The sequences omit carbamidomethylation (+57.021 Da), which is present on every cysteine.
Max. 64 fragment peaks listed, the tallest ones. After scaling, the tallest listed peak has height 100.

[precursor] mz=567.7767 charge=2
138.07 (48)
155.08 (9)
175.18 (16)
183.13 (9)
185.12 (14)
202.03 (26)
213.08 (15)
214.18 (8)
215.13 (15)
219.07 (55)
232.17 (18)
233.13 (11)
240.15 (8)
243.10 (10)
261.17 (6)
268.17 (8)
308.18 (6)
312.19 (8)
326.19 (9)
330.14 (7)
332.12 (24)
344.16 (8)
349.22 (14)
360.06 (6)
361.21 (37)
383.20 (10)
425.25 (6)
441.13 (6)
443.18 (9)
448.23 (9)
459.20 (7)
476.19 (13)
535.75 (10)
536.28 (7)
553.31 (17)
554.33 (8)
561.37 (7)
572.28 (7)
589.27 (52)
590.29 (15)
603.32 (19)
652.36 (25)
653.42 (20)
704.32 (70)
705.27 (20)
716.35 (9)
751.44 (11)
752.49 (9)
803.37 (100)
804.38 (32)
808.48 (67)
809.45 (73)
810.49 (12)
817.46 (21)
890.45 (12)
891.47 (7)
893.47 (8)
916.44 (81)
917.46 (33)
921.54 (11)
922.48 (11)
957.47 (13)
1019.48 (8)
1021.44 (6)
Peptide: AM[Oxidation]IVDLDEGR [99%]
Theoretical neutral mass: 1133.5387 Da
Bond coverage: 8 of 9
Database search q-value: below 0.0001
Protein: SSU ribosomal protein S1P (Tery_2502, Q111W5)
Location: 252-261
Neutral mass: 1133.539 Da
Explained peaks:
ion	m/z
y1 +R	175.18
y2 +G	232.17
y3 +E	361.21
y4 +D	476.19
y5 +L	589.27
y6 +D	704.32
y7 +V	803.37
y8 +I	916.44
b2 +AM[Oxidation]	219.07
b3 +I	332.12
y2-17	215.13
y3-17	344.16
y4-17	459.20
y5-17	572.28
y5 M+1	590.29
y6 M+1	705.27
y7 M+1	804.38
y8 M+1	917.46

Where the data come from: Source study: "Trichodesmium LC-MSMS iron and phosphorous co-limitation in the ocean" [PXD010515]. Sample source (organism): Trichodesmium erythraeum IMS101. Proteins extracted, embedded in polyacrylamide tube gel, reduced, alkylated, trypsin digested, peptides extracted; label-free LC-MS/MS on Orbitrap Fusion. Recorded for this sample: strain: IMS101. Protein cleavage by trypsin. Data were collected on Orbitrap Fusion. Fragment tolerance: 0.5 m/z.